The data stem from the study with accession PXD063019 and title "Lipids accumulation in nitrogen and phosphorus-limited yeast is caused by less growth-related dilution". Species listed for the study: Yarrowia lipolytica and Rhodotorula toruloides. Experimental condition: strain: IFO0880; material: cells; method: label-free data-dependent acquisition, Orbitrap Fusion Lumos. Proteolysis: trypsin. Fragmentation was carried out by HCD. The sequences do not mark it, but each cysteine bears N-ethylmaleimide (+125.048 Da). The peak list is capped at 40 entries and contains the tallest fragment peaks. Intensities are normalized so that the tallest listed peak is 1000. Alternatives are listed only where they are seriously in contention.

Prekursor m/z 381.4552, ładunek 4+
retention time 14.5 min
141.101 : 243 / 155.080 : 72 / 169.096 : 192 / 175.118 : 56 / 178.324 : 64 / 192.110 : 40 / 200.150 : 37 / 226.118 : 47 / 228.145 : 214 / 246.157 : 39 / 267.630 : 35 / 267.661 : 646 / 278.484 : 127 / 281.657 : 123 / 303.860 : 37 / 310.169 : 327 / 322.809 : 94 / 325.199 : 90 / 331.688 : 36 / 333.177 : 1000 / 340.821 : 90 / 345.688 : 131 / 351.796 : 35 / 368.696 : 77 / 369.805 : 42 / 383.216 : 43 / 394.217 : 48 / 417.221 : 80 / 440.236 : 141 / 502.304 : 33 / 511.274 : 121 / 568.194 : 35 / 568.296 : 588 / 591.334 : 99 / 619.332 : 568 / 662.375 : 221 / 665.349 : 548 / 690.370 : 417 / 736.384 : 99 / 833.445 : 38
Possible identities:
1) RAPPS(-18.01)AGAPAPGAGHAR | probable
Modifications: dehydration on S5; Elemental formula: C65H103N25O18; Calculated mass: 1521.7913 Da; Explained intensity: 84%; Backbone bonds with an ion: 13 of 16; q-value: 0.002; Protein match: BY PROTMAP: gi|647401328|emb|CDR47500.1| RHTO0S14e04324g1_1 [Rhodosporidium toruloides] (FGENESH: predicted gene_2.675, A0A0K3CAS6); Position in protein: 198-214; Residues the ladder does not order: R1-A2, P4-A6
Assignments: 141.10 int(AP-CO), 155.08 int(PG), 169.10 int(AP), 175.12 y1, 192.11 y3^2+, 200.15 a2, 226.12 int(GAP), 228.15 b2, 246.16 y2, 278.48 y9^3+, 281.66 b6^2+, 310.17 b7^2+, 325.20 b3, 333.18 y7^2+, 345.69 b8^2+, 368.70 y8^2+, 383.22 y3, 394.22 b9^2+, 417.22 y9^2+, 440.24 y4, 511.27 y5, 568.30 y6, 591.33 a7, 619.33 b7, 662.38 a8, 665.35 y7, 690.37 b8, 736.38 y8, 833.45 y9